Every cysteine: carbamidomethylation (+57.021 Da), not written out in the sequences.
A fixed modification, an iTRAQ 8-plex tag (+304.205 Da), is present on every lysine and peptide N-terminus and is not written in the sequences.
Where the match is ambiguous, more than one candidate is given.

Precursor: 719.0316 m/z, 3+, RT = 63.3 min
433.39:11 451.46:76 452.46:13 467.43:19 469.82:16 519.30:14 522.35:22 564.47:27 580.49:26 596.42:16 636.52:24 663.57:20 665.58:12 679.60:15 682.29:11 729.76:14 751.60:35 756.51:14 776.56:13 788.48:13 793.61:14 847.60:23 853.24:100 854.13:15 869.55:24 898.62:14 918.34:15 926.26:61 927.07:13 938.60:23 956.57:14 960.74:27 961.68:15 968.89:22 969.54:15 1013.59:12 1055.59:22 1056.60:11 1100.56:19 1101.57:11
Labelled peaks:
y1	451.46
y2	522.35
y3	636.52
y4	751.60
y5	898.62
y6	1013.59
y7	1100.56
b2	433.39
b3	596.42
b4	756.51
b5	869.55
b6	956.57
b7	1055.59
b13^2+	853.24
b6-18	938.60
y1 13C	452.46
b7 13C	1056.60
y7 13C	1101.57
Sequences that fit:
1. GAYCLSVSDFDNAK: 90%
Explained intensity: 52%; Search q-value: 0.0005; Protein: Proto-oncogene tyrosine-protein kinase Src (Src, Q9WUD9); Position in protein: 185-198; Precursor neutral mass: 2154.073 Da; Stretches of unproven order: G1-A2

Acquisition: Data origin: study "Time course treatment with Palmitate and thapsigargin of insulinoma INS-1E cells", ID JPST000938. The analysed material came from Rattus rattus. The sample: material: INS-1E insulinoma cells; strain: INS-1E. Digestion enzyme: trypsin. These are CID spectra acquired on LTQ Orbitrap Velos. Fragment masses are of low resolution, good to about 0.5 m/z.